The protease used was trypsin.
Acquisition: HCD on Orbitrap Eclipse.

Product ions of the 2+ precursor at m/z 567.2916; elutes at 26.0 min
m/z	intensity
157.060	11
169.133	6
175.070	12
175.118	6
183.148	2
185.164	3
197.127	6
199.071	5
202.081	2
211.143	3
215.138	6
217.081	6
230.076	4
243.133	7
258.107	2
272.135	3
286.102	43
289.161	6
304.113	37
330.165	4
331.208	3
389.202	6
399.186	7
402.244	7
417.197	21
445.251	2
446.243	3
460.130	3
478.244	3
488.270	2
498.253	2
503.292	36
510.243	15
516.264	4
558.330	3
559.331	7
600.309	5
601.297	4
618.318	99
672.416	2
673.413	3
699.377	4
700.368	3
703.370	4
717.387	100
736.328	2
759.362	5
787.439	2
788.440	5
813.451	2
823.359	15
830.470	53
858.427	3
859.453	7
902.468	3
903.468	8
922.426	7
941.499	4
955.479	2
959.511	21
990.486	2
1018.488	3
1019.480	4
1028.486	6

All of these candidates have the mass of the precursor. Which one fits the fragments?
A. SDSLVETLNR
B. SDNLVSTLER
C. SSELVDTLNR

C fits best. The number of matched b and y ions is 4 for A, 1 for B and 12 for C.

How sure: 0.99
Annotation: 175.12 = y1, 289.16 = y2, 402.24 = y3, 503.29 = y4, 618.32 = y5, 717.39 = y6, 830.47 = y7, 959.51 = y8, 175.07 = b2, 304.11 = b3, 417.20 = b4, 516.26 = b5, 272.14 = y2-NH3, 600.31 = y5-H2O, 601.30 = y5-NH3, 699.38 = y6-H2O, 813.45 = y7-NH3, 941.50 = y8-H2O, 157.06 = b2-H2O, 286.10 = b3-H2O, 399.19 = b4-H2O, 498.25 = b5-H2O, 389.20 = a4, 488.27 = a5, 197.13 = internal TL-H2O, 199.07 = internal SE-H2O, 215.14 = internal TL, 217.08 = internal SE, 243.13 = internal EL, 330.17 = internal SEL
Probably co-isolated: NDDDIINGVR [z=2] - 230.08 = b2, 331.21 = y3, 445.25 = y4, 460.13 = b4, 558.33 = y5